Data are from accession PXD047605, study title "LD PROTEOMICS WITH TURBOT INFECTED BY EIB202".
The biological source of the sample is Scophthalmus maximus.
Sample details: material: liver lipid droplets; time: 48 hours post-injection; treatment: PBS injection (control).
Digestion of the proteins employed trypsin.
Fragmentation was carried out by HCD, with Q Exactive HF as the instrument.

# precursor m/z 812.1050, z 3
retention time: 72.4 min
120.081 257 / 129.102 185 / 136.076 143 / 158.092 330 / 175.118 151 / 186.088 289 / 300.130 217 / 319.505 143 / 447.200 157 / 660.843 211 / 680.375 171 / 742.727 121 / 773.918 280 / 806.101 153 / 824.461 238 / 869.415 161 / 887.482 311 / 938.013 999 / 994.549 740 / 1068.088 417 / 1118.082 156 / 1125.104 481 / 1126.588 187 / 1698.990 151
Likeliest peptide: (+57.02)-GANFLTQVLLRPNASDLTGSFR 30%
Precursor neutral mass: 2433.293 Da
Peak identities:
  938.013 y17++
  994.549 y18++
  1125.104 y20++
  1068.088 y19++
  158.092 a2
  887.482 y16++
  186.088 b2
  773.918 y14++
  120.081 Imm-F
  300.130 b3
  660.843 y12++
  680.375 y6
  447.200 b4
  806.101 precursor-H2O+++
  175.118 y1